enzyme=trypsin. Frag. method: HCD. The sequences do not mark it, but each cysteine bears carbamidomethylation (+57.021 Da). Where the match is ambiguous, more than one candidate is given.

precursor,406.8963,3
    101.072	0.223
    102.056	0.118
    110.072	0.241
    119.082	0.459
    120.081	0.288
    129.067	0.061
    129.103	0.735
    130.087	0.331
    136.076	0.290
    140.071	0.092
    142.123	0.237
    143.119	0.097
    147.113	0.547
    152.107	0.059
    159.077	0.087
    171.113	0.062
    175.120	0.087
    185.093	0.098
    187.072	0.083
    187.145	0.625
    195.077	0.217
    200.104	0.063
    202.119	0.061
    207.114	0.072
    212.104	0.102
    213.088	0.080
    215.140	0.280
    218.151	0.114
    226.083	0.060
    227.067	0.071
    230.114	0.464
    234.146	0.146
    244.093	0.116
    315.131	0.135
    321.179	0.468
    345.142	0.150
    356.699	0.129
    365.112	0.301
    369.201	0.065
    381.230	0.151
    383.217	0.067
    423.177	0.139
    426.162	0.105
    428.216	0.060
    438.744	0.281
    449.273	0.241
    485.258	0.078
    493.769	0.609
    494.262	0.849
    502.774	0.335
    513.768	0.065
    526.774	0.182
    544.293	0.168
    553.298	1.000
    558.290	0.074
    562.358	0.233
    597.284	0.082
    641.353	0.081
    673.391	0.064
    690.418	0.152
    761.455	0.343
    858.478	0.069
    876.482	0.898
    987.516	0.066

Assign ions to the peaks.
y1 +K = 147.113, y2 +S = 234.146, y3 +S = 321.179, y4 +K = 449.273, y5 +L = 562.358, y6 +Q = 690.418, y7 +A = 761.455, y7++ = 381.230, y8 +D = 876.482, y8++ = 438.744, y9++ +Q = 502.774, y10++ +T = 553.298, y10+++ = 369.201, b2 +IT = 215.140, y1-H2O = 129.103, y1-NH3 = 130.087, y6-NH3 = 673.391, y8-H2O = 858.478, y9-NH3 = 987.516, y9-H2O++ = 493.769, y9-NH3++ = 494.262, y10-H2O++ = 544.293, a2 = 187.145, internal-DA-CO = 159.077, internal-DA = 187.072, internal-AQ = 200.104, internal-TQ-CO = 202.119, internal-TQ-H2O = 212.104, internal-TQ = 230.114, internal-QD = 244.093, internal-QDA = 315.131, internal-TQD = 345.142, internal-DAQL = 428.216, Imm-Q = 101.072

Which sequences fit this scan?
1. ITQDAQLKSSK, confident, 99%